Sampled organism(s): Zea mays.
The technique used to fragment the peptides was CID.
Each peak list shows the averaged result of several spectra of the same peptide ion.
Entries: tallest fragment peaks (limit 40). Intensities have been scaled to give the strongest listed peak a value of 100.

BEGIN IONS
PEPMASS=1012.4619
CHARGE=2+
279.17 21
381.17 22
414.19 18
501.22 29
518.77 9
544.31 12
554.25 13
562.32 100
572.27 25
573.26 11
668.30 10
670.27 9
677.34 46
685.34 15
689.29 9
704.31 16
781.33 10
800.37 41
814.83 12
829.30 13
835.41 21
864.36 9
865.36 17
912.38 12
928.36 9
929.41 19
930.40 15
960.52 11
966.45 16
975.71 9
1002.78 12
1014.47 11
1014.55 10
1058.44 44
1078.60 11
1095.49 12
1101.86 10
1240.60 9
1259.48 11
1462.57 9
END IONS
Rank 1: DALNSALDEEMSADPSVFL
Match probability: 99%
Close rivals: none
Formula: C86H134N20O34S; Theoretical neutral mass: 2022.9092 Da; Explained intensity: 64%; Backbone bonds with an ion: 11 of 18; Stretches of unproven order: D1-N4, S12-A13, P15-V17, F18-L19
Peak assignments:
| m/z | ion |
|---|---|
| 279.17 | y2+ |
| 414.19 | b4+ |
| 501.22 | b5+ |
| 544.31 | y5-H2O+ |
| 554.25 | b6-H2O+ |
| 562.32 | y5+ |
| 572.27 | b6+ |
| 677.34 | y6+ |
| 685.34 | b7+ |
| 800.37 | b8+ |
| 835.41 | y8+ |
| 912.38 | b9-NH3+ |
| 929.41 | b9+ |
| 966.45 | y9+ |
| 1058.44 | b10+ |
| 1095.49 | y10+ |
| 1259.48 | b12-NH3+ |
| 1462.57 | b14+ |